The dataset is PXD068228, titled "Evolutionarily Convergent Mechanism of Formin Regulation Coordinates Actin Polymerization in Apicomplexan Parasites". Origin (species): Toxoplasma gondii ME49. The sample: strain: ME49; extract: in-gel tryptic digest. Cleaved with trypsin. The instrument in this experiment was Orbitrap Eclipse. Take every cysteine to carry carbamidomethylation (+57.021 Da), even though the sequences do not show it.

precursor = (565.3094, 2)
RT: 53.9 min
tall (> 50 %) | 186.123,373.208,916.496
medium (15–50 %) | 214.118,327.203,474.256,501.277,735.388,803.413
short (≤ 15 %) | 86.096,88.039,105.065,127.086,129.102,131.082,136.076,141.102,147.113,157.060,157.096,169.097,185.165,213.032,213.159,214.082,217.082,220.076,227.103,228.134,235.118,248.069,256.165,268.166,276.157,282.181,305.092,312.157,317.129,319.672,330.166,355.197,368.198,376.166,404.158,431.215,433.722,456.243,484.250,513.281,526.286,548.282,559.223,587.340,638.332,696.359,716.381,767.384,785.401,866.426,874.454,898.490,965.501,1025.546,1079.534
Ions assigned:
  147.113 y1
  276.157 y2
  373.208 y3
  474.256 y4
  587.340 y5
  716.381 y6
  803.413 y7
  916.496 y8
  214.118 b2
  327.203 b3
  129.102 y1-H2O
  355.197 y3-H2O
  456.243 y4-H2O
  785.401 y7-H2O
  898.490 y8-H2O
  965.501 b9-H2O
  186.123 a2
  185.165 internal-VL-CO
  213.159 internal-VL
  217.082 internal-SE
  227.103 internal-PE
  312.157 internal-LSE-H2O
  330.166 internal-LSE
  431.215 internal-SEIT
  86.096 L/I immonium
Suggested sequence: NVLSEITPEK, 99%
PTMs: none
Calculated mass: 1128.6027 Da
Intensity explained: 68%
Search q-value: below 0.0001
Source protein: Guanine nucleotide-binding protein (TGME49_216880, A0A125YYS0)
Protein positions: 270-279
Organism: Toxoplasma gondii
Order taken from the database: N1-V2